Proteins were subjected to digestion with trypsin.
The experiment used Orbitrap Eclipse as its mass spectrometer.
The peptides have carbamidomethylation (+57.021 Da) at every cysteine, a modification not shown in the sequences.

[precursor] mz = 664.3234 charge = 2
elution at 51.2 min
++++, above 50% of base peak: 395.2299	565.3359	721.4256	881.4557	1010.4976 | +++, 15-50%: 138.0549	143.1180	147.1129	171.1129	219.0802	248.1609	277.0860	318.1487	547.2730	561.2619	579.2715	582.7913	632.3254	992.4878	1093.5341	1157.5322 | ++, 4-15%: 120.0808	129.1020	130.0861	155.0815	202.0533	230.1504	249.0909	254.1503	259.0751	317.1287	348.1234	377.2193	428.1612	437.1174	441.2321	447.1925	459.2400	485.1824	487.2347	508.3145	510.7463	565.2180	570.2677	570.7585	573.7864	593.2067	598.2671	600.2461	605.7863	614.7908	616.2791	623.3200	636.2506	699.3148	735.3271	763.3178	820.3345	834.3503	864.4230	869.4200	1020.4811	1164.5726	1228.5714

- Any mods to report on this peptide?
  Yes (oxidation on M3).

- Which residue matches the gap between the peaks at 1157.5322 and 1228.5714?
  Observed difference: 71.0392. Matching residue: alanine (A). Residue mass: 71.0371.

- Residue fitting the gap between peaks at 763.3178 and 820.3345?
  Delta = 57.0167; match: glycine (G) (residue mass 57.0215).

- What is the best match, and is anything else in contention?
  {"VAM[+15.9949]ECGVGIFTK": "99%"}

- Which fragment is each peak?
  120.08: immonium F, 129.10: y(1)-H2O, 130.09: y(1)-NH3, 143.12: a(2), 147.11: y(1), 171.11: b(2), 219.08: int(AM[+15.9949]), 230.15: y(2)-H2O, 248.16: y(2), 249.09: int(M[+15.9949]E-CO), 254.15: b(3)-CH4SO, 259.08: int(M[+15.9949]E-H2O), 277.09: int(M[+15.9949]E), 317.13: int(CGV), 318.15: b(3), 348.12: int(AM[+15.9949]E), 377.22: y(3)-H2O, 395.23: y(3), 437.12: int(M[+15.9949]EC), 441.23: y(8) 2+, 447.19: b(4), 508.31: y(4), 547.27: y(10)-CH4SO 2+, 565.34: y(5), 570.27: y(10)-H2O 2+, 570.76: y(10)-NH3 2+, 579.27: y(10) 2+, 582.79: y(11)-CH4SO 2+, 600.25: b(6)-CH4SO, 605.79: y(11)-H2O 2+, 614.79: y(11) 2+, 632.33: prec-CH4SO 2+, 699.31: b(7)-CH4SO, 721.43: y(7), 763.32: b(7), 820.33: b(8), 864.42: y(8)-NH3, 869.42: b(9)-CH4SO, 881.46: y(8), 992.49: y(9)-H2O, 1010.50: y(9), 1093.53: y(10)-CH4SO, 1157.53: y(10), 1164.57: y(11)-CH4SO, 1228.57: y(11)

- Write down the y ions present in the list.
  y1, y2, y3, y4, y5, y7, y8, y9, y10 and y11.